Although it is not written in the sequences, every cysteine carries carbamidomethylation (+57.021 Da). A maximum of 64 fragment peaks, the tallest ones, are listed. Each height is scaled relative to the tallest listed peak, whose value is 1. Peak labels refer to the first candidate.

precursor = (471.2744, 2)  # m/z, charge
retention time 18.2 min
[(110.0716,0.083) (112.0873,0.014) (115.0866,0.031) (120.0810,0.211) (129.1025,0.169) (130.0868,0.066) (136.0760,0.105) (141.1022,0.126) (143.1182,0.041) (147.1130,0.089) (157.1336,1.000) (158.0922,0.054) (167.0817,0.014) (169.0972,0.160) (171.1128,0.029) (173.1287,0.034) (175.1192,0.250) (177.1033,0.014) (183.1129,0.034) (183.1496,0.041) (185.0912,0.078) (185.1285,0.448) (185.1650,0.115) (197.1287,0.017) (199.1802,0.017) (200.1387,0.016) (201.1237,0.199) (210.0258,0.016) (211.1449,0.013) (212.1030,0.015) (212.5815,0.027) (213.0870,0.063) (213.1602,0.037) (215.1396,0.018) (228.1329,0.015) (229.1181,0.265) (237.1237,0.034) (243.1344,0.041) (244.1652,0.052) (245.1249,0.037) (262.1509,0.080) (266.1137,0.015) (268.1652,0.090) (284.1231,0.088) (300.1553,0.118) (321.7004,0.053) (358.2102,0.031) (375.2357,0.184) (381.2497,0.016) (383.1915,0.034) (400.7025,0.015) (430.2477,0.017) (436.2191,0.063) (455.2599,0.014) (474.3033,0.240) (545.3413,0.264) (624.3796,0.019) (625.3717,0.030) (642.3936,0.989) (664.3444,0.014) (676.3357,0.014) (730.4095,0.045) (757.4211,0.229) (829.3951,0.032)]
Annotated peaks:
mz,ion
112.0873,imm(R-NH3)
141.1022,PA-CO internal
143.1182,AV-CO internal
157.1336,a(2)
158.0922,y(1)-NH3
169.0972,PA internal
171.1128,AV internal
173.1287,LS-CO internal
175.1192,y(1)
183.1129,LS-H2O internal
185.0912,DP-CO internal
185.1285,b(2)
185.1650,VL-CO internal
201.1237,LS internal
213.0870,DP internal
213.1602,VL internal
229.1181,LD internal
245.1249,y(2)-NH3
262.1509,y(2)
268.1652,PAV internal
284.1231,DPA internal
300.1553,b(3)
321.7004,y(6)^2
358.2102,y(3)-NH3
375.2357,y(3)
381.2497,PAVL internal
383.1915,DPAV internal
474.3033,y(4)
545.3413,y(5)
624.3796,y(6)-H2O
625.3717,y(6)-NH3
642.3936,y(6)
757.4211,y(7)
Best hit: ALDPAVLSR [50%]; or ALDPAVISR [50%]
Leucine and isoleucine cannot be told apart here.

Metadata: Digestion: trypsin. Instrument of acquisition: Q Exactive.